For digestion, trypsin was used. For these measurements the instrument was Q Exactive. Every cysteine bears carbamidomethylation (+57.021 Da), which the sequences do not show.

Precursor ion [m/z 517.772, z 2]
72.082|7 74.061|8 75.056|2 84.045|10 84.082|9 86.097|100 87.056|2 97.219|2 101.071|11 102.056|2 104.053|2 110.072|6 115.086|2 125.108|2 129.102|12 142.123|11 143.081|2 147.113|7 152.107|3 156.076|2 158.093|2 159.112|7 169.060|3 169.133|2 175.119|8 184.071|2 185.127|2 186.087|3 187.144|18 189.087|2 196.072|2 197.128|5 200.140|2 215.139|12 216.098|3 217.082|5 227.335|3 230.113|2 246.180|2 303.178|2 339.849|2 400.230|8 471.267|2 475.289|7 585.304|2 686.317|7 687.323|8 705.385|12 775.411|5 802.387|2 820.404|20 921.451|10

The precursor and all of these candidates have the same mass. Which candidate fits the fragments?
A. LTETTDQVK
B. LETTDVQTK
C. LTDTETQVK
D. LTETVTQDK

LTDTETQVK, candidate C.

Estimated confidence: 0.99
Marked peaks: 147.113: y(1); 246.180: y(2); 475.289: y(4); 705.385: y(6); 820.404: y(7); 921.451: y(8); 215.139: b(2); 129.102: y(1)-H2O; 802.387: y(7)-H2O; 197.128: b(2)-H2O; 187.144: a(2); 189.087: TD-CO internal; 217.082: TD internal; 230.113: TQ internal; 72.082: imm(V); 74.061: imm(T); 84.045: imm(E-H2O); 84.082: imm(K-NH3); 86.097: imm(L/I); 101.071: imm(Q); 102.056: imm(E)